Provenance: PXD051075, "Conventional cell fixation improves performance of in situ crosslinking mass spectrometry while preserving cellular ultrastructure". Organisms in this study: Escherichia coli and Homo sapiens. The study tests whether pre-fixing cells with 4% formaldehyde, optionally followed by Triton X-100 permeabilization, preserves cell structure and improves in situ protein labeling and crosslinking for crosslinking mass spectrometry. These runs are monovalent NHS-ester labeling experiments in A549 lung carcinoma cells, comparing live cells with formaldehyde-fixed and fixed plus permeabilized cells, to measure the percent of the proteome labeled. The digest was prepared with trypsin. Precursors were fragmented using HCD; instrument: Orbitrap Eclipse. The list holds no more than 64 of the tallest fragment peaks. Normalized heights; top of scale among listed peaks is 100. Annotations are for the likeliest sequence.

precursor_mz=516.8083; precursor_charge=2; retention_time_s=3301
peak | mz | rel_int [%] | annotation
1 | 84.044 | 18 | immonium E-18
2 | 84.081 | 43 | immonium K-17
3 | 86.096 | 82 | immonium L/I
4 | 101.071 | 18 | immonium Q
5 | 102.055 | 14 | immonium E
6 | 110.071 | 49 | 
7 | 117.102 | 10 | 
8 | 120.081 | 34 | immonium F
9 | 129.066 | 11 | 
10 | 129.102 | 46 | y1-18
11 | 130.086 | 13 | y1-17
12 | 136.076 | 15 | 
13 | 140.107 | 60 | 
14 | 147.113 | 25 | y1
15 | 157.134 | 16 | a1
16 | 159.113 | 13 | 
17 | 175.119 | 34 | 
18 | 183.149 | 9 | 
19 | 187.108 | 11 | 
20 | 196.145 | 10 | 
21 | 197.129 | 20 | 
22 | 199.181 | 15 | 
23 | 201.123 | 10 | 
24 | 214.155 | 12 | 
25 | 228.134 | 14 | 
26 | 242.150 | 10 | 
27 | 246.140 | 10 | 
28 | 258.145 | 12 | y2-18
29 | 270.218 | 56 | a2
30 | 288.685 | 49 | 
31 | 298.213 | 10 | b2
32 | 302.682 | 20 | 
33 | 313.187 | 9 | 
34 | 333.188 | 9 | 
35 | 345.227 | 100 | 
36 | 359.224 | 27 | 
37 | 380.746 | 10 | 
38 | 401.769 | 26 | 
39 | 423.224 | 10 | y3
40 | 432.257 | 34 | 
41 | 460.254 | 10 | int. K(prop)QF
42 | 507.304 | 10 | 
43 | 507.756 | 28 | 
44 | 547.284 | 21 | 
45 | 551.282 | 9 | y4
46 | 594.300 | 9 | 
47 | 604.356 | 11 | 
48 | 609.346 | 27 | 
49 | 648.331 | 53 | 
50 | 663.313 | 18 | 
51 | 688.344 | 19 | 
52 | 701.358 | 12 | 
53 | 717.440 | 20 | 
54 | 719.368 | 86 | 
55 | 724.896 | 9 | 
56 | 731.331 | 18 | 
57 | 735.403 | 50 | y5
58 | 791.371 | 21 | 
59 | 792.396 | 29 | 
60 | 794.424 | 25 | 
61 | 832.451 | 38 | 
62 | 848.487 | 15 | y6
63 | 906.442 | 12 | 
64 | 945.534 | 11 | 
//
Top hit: K(prop)IK(prop)QFEK, 75%